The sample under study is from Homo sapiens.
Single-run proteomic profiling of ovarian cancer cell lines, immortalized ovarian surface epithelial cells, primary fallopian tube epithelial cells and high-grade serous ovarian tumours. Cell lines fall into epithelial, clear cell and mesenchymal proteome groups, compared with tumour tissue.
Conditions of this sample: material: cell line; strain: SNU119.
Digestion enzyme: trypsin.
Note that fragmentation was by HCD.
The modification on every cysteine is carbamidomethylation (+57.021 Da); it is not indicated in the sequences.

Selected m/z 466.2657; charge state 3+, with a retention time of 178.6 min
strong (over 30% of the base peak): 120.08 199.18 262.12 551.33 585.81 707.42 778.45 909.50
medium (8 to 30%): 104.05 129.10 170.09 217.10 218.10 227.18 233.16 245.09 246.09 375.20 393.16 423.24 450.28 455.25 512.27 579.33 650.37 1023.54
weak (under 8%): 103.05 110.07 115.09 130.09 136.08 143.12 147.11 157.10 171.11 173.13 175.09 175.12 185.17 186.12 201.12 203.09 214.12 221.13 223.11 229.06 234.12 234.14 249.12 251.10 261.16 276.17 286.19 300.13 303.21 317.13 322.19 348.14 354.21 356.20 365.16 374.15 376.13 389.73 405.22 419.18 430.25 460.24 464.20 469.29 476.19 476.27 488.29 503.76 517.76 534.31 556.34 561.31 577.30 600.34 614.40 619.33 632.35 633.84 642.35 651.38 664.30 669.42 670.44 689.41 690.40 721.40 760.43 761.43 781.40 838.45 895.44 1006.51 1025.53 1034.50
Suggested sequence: LLFNMAGVTFRK
ID confidence: 0.99
Could also be: none found
Mods: none; Molecular formula: C65H105N17O15S; Monoisotopic mass: 1395.7697 Da; Precursor mass error: +4.0 ppm; Intensity explained: 79%; Backbone bonds with an ion: 10 of 11; Source protein: Deoxycytidylate deaminase (DCTD, P32321); Precursor neutral mass: 1395.775 Da
Peak annotations:
147.11: y1
303.21: y2
450.28: y3
551.33: y4
276.17: y4 2+
707.42: y6
354.21: y6 2+
778.45: y7
389.73: y7 2+
909.50: y8
455.25: y8 2+
1023.54: y9
512.27: y9 2+
585.81: y10 2+
642.35: y11 2+
227.18: b2
488.29: b4
619.33: b5
129.10: y1-H2O
130.09: y1-NH3
286.19: y2-NH3
534.31: y4-NH3
689.41: y6-H2O
690.40: y6-NH3
761.43: y7-NH3
1006.51: y9-NH3
503.76: y9-NH3 2+
577.30: y10-NH3 2+
633.84: y11-NH3 2+
199.18: a2
157.10: int. GV
173.13: int. VT-CO
175.09: int. MA-CO
201.12: int. VT
203.09: int. MA
218.10: int. NM-CO
221.13: int. TF-CO
233.16: int. LF-CO
234.12: int. FN-CO
246.09: int. NM
249.12: int. TF
261.16: int. LF
262.12: int. FN
317.13: int. NMA
374.15: int. NMAG
375.20: int. LFN
393.16: int. FNM
405.22: int. TFR
464.20: int. FNMA
104.05: immonium M
120.08: immonium F